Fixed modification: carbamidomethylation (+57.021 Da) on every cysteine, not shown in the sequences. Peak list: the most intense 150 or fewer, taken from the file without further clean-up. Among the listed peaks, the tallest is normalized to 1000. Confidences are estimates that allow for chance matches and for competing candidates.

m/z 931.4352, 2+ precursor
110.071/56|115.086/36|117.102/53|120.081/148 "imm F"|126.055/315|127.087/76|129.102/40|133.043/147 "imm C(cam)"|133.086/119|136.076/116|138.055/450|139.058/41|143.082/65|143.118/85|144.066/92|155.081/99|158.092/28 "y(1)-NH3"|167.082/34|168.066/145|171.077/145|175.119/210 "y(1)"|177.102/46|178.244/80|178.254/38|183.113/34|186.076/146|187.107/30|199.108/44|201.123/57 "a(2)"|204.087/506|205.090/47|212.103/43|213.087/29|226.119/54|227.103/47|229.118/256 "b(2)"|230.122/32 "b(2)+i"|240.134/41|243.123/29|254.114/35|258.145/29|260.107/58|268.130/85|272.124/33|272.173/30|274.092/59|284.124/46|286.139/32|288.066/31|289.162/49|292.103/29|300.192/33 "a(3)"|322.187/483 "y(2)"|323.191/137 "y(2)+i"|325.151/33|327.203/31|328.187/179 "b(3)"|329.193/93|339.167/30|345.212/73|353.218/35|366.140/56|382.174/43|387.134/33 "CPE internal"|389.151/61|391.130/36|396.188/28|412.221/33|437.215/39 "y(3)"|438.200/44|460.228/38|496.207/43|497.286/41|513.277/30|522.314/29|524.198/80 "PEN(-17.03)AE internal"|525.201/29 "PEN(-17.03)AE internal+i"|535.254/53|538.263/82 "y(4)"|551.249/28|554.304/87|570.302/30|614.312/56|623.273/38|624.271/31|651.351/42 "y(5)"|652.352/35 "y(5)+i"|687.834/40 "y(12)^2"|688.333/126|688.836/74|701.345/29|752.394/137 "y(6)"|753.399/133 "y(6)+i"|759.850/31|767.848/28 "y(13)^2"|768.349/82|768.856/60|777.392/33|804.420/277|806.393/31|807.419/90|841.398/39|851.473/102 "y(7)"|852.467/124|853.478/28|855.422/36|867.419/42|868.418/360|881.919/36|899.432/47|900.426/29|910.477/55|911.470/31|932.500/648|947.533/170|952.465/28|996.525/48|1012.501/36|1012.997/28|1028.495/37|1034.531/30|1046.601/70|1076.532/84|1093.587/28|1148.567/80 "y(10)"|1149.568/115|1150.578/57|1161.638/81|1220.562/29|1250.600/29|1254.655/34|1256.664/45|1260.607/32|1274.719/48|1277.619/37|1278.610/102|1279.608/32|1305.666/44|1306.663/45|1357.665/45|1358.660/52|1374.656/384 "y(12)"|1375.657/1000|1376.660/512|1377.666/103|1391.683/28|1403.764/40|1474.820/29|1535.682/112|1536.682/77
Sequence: IDVCPEN(-17.03)AEVTLTDFR
Estimated probability: 70%
Other contenders: other - 30%
Observed mass: 1860.856 Da

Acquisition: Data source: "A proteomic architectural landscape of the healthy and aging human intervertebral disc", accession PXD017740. Source species: Homo sapiens. Experimental condition: material: intervertebral disc; extract: 4M guanidine hydrochloride extract, tryptic peptides; fraction: high pH reversed-phase fraction 2. The proteins underwent trypsin digestion. Acquired on Orbitrap Fusion Lumos with HCD.